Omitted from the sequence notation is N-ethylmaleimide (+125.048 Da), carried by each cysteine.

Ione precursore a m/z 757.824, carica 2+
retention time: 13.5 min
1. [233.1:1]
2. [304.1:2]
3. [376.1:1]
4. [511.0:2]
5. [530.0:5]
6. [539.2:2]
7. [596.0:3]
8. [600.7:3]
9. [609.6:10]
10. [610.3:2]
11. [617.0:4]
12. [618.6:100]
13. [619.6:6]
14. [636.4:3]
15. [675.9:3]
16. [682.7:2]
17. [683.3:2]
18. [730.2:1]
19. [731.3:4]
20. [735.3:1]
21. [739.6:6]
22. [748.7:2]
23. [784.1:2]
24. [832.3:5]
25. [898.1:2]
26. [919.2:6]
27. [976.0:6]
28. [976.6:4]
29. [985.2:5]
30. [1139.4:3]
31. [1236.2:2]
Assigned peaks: y2 +ER = 304.1, y4 +PE = 530.0, y5 +S = 617.0, y6 +N = 731.3, y7 +T = 832.3, y8 +S = 919.2, y10 +YG = 1139.4, y11(2+) +P = 618.6, b3 +YDP = 376.1, b4 +Y = 539.2, b5 +G = 596.0, b6 +S = 683.3, b9 +TNS = 985.2, y11-H2O(2+) = 609.6, p-H2O(2+) = 748.7
Top candidate: YDPYGSTNSPEER (near certain)
PTMs: none
Molecular formula: C64H91N17O26
Calculated monoisotopic mass: 1513.6321 Da
Intensity explained: 77%
Bond coverage: 9 of 12
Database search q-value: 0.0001
Residues the ladder does not order: Y1-D2, P10-E11, E12-R13

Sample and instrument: The protein sample was treated with trypsin for digestion. MS2 spectra: CID, acquired on Orbitrap Fusion Lumos. Fragments were measured at unit resolution, so match them within 0.5 m/z.